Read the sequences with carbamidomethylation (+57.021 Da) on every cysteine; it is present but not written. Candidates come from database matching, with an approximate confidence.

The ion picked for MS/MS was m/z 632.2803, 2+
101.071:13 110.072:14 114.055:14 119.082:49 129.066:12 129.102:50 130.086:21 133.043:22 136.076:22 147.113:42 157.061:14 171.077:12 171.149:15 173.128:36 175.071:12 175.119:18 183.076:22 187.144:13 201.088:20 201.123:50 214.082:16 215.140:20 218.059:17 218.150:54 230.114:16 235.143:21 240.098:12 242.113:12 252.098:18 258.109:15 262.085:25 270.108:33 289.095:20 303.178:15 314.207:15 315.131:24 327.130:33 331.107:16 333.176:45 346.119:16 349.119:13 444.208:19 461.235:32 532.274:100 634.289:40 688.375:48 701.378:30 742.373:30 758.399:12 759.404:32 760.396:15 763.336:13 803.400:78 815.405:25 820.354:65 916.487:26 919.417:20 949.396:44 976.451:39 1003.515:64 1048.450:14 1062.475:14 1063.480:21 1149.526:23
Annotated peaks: 147.113 -> y(1), 218.150 -> y(2), 333.176 -> y(3), 461.235 -> y(4), 532.274 -> y(5), 759.404 -> y(7), 919.417 -> y(8), 976.451 -> y(9), 1063.480 -> y(10), 114.055 -> b(1), 201.088 -> b(2), 129.102 -> y(1)-18, 130.086 -> y(1)-17, 201.123 -> y(2)-17, 444.208 -> y(4)-17, 742.373 -> y(7)-17, 183.076 -> b(2)-18, 270.108 -> b(3)-18, 327.130 -> b(4)-18, 315.131 -> int(AQD), 346.119 -> int(GCQ), 101.071 -> imm Q, 133.043 -> imm C(cam)
Peptide matches:
1. (+42.01)-ASSGCQVAQDAK | fairly confident, 90%
PTMs: acetylation on the N-terminus; Formula: C49H82N16O21S; Mass error: -8.0 ppm; Intensity explained: 43%; Bonds covered: 10 of 11; Neutral mass: 1262.546 Da; Order not shown by the fragments: Q6-V7

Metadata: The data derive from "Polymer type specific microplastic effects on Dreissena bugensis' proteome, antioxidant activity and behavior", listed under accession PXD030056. The sample was obtained from Dreissena rostriformis bugensis. Conditions of this sample: material: digestive gland. Protease for the digest: trypsin. The measurements were made on Q Exactive HF-X.